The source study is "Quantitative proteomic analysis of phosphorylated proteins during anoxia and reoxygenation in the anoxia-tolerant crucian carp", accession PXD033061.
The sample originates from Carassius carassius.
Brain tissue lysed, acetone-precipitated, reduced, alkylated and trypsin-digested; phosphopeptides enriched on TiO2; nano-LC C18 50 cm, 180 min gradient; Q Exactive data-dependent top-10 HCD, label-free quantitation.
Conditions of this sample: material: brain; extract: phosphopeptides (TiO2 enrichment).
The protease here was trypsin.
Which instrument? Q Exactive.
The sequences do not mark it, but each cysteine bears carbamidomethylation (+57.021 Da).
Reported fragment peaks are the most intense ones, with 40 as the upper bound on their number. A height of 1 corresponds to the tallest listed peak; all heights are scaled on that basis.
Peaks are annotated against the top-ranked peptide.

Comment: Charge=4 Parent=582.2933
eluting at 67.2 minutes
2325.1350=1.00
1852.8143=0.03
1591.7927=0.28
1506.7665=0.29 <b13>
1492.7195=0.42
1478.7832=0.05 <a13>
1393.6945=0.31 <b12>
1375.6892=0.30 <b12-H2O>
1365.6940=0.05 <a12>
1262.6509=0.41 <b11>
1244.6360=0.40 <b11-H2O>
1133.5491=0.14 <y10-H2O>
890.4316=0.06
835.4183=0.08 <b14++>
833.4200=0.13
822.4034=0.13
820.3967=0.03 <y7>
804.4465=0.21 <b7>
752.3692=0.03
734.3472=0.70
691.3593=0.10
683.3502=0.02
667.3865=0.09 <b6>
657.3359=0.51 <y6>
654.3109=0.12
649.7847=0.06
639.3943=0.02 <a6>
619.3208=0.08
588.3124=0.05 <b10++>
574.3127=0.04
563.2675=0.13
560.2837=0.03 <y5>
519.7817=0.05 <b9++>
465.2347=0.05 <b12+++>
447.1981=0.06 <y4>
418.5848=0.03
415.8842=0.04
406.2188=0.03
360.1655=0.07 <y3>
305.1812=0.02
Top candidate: NRLPSVHPHHSMLYPLSHGF [90%]
Modifications: none | Precursor mass error: -6.4 ppm | Bond coverage: 11 of 19 | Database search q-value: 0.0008 | Termini: one end was not made by the enzyme | Order taken from the database: N1-V6, P8-H9, H18-F20